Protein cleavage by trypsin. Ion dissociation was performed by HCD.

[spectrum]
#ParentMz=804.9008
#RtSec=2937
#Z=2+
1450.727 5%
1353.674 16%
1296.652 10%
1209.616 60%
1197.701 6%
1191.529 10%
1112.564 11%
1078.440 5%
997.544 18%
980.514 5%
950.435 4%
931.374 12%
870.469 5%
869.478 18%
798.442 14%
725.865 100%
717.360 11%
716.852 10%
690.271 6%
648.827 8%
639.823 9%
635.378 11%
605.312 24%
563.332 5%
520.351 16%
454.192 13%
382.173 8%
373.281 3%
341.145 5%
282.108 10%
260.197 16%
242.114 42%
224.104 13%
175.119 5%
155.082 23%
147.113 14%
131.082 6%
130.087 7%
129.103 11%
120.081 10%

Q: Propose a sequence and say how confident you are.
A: SAPGSPDQAYDFLLK, probability 99%

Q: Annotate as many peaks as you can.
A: 147.113 = y_1 | 260.197 = y_2 | 373.281 = y_3 | 520.351 = y_4 | 635.378 = y_5 | 798.442 = y_6 | 869.478 = y_7 | 997.544 = y_8 | 1112.564 = y_9 | 1209.616 = y_10 | 605.312 = y_10++ | 1296.652 = y_11 | 648.827 = y_11++ | 1353.674 = y_12 | 1450.727 = y_13 | 725.865 = y_13++ | 129.103 = y_1-H2O | 130.087 = y_1-NH3 | 980.514 = y_8-NH3 | 639.823 = y_11-H2O++ | 382.173 = b_5-H2O | 131.082 = a_2 | 155.082 = internal PG | 224.104 = internal PGS-H2O | 242.114 = internal PGS | 341.145 = internal PDQ | 454.192 = internal PGSPD | 690.271 = internal PDQAYD | 120.081 = imm F

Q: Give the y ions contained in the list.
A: y1, y2, y3, y4, y5, y6, y7, y8, y9, y10, y11, y12 and y13.